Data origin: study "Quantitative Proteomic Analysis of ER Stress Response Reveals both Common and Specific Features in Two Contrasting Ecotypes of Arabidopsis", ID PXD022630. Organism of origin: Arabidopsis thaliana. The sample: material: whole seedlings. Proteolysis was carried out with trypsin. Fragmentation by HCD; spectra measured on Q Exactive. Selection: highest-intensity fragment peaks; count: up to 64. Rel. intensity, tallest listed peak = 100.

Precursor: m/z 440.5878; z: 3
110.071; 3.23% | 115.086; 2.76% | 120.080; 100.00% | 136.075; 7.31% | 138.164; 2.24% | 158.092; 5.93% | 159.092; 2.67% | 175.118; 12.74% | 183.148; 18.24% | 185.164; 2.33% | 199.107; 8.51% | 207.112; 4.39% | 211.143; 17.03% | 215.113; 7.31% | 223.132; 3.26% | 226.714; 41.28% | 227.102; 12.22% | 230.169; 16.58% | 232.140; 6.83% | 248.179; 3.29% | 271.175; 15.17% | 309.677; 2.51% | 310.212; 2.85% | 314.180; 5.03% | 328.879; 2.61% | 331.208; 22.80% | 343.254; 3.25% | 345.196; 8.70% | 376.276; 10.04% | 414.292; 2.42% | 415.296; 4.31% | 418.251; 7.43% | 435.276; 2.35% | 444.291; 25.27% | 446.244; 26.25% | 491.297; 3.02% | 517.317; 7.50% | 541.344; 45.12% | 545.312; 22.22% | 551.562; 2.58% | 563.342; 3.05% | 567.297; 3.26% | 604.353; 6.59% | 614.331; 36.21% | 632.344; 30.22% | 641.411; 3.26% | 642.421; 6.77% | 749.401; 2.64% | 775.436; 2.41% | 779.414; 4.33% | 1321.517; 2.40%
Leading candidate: [+229.1629]-DTVSFPLVGR 99%
Formula: C57[13C]4H99N14[15N]O17
Calculated monoisotopic mass: 1318.7448 Da
Error: -2.4 ppm
Backbone bonds with an ion: 9 of 9
Protein match: Nuclear transport factor 2 (NTF2) family protein (MUK11.15, Q9FMC7)
Organism: Arabidopsis thaliana
Precursor neutral mass: 1318.742 Da
Matched peaks: 120.080 imm. F, 158.092 y1-NH3, 175.118 y1, 183.148 int(PL-CO), 211.143 int(PL), 215.113 y2-NH3, 230.169 whole tag, 232.140 y2, 271.175 y5++, 310.212 int(PLV), 314.180 y3-NH3, 331.208 y3, 345.196 b1, 418.251 a2, 444.291 y4, 446.244 b2, 517.317 a3, 541.344 y5, 545.312 b3, 604.353 a4, 614.331 b4-H2O, 632.344 b4, 779.414 b5